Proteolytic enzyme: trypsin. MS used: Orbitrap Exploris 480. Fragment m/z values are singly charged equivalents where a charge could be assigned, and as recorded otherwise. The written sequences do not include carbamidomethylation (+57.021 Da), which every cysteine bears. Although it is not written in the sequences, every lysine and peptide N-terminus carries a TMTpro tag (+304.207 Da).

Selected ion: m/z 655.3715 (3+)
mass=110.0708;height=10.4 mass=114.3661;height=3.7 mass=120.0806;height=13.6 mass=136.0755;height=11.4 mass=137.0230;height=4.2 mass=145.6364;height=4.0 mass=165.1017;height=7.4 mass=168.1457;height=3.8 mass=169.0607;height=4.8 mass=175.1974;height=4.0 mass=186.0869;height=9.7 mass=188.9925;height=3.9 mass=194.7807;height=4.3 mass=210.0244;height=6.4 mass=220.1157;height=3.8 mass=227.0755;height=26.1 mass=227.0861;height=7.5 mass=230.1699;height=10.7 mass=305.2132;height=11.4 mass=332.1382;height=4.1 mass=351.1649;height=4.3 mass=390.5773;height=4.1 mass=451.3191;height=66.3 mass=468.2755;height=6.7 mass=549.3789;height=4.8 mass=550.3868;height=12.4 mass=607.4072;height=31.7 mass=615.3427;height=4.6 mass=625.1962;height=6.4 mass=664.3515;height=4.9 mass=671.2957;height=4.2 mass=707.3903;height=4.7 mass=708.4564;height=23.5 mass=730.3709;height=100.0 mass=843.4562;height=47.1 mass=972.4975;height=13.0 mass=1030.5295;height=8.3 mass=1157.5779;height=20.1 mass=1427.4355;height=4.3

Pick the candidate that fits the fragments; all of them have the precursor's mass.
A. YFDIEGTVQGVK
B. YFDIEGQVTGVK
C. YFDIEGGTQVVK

Select B (YFDIEGQVTGVK). Matching b and y ions: 8 for A, 10 for B and 7 for C.

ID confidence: 0.99
Interpreted peaks:
- Imm-F, 120.08
- Imm-Y, 136.08
- int(GQ), 186.09
- whole tag, 305.21
- y1, 451.32
- b1, 468.28
- y2, 550.39
- y3, 607.41
- b2, 615.34
- y4, 708.46
- b3, 730.37
- b4, 843.46
- b5, 972.50
- b7, 1157.58